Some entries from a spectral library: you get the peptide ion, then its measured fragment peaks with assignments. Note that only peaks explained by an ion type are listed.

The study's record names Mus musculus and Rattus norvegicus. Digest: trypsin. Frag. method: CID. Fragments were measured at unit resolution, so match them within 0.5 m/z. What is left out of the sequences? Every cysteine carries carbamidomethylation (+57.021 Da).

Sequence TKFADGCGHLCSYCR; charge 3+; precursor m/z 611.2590
230.15=2 [b2+]
377.30=3 [b3+]
544.45=3 [b10++]
635.36=23 [y10++]
692.89=15 [y11++]
728.42=31 [y12++]
745.33=9 [y5+]
746.35=2 [y5+ iso1]
801.93=100 [y13++]
858.38=6 [y6+]
859.37=3 [y6+ iso1]
Match probability: 99%

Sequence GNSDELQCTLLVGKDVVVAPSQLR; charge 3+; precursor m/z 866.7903
600.35=100 [y5+]
601.39=10 [y5+ iso1]
635.10=34 [y12++]
671.39=67 [y6+]
672.35=11 [y6+ iso1]
741.18=17 [y14++]
770.42=100 [y7+]
771.43=34 [y7+ iso1]
869.46=19 [y8+]
870.61=9 [y8+ iso1]
915.05=24 [b17++]
928.25=45 [y17++]
968.65=10 [y9+]
991.06=19 [b19-H2O++]
992.26=44 [y18++]
999.98=15 [b19++]
1048.79=38 [y19++ or b20++]
1083.76=17 [y10+ or b21-NH3++]
1113.34=20 [y20++]
1330.59=15 [b12+]
Match probability: 99%

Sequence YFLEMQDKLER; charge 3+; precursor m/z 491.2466
283.12=18 [a2+]
311.12=7 [b2+]
460.40=6 [y7++]
524.93=11 [y8++]
581.48=100 [y9++]
655.05=13 [y10++]
Match probability: 99%

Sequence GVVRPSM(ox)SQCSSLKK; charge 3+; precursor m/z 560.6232
412.29=12 [b4+]
469.39=9 [y8++]
475.43=9 [y4+]
479.73=8 [b9++]
596.37=13 [b6+]
634.76=11 [y11++]
705.45=7 [y6-NH3+]
712.77=20 [y12++]
722.32=61 [y6+]
723.48=8 [y6+ iso1]
743.41=15 [b7+]
762.47=100 [y13++]
937.51=8 [y8+]
Match probability: 99%

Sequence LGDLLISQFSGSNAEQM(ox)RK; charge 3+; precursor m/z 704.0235
354.20=3 [y5++]
371.24=6 [a4+]
399.15=4 [b4+]
484.32=3 [a5+]
512.32=10 [b5+]
513.27=2 [b5+ iso1]
562.43=2 [y10++]
625.34=5 [b6+]
635.96=6 [y11++]
743.51=64 [y13++]
800.05=100 [y14++]
856.61=42 [y15++]
913.21=8 [y16++]
970.71=9 [y17++]
999.18=6 [y18++]
Match probability: 99%